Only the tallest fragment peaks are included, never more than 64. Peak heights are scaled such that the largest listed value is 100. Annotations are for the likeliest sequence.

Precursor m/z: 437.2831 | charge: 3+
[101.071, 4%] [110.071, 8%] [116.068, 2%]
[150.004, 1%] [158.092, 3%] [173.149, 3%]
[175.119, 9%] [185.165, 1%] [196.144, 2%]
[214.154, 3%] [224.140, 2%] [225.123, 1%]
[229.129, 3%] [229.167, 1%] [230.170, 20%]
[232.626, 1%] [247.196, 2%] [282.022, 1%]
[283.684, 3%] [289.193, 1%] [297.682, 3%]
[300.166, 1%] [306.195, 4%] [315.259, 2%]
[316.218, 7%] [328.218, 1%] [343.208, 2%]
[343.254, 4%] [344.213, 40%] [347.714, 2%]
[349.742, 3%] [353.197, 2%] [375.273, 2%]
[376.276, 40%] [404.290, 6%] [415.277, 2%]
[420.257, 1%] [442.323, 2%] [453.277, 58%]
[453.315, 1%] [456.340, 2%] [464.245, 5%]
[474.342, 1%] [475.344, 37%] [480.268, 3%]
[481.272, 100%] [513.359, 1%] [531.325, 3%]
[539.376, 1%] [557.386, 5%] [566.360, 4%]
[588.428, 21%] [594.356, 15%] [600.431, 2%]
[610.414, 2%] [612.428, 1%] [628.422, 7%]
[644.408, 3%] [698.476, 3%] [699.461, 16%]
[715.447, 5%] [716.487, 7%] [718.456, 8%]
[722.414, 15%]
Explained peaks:
376.276  y1
475.344  y2
588.428  y3
716.487  y4
344.213  b1
481.272  b2
594.356  b3
297.682  b3^2
722.414  b4
698.476  y4-H2O
699.461  y4-NH3
464.245  b2-NH3
232.626  b2-NH3^2
353.197  b4-NH3^2
316.218  a1
453.277  a2
566.360  a3
101.071  immonium Q
110.071  immonium H
230.170  tag ion
Top hit: (tmt)-NHIQLVK(tmt) 99%
Modified residues: a TMT 6/10/11-plex tag on the N-terminus and a TMT 6/10/11-plex tag on K7
Precursor mass error: -0.7 ppm
Matched intensity: 78%
Backbone bonds with an ion: 6 of 6
Protein's organism: Canis lupus
Stretches of unproven order: none

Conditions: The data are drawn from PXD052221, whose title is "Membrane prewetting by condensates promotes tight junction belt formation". The sample material stems from Canis lupus familiaris. Recorded for this sample: strain: MDCK-II. The proteins were cleaved with trypsin. MS used: Orbitrap Fusion Lumos.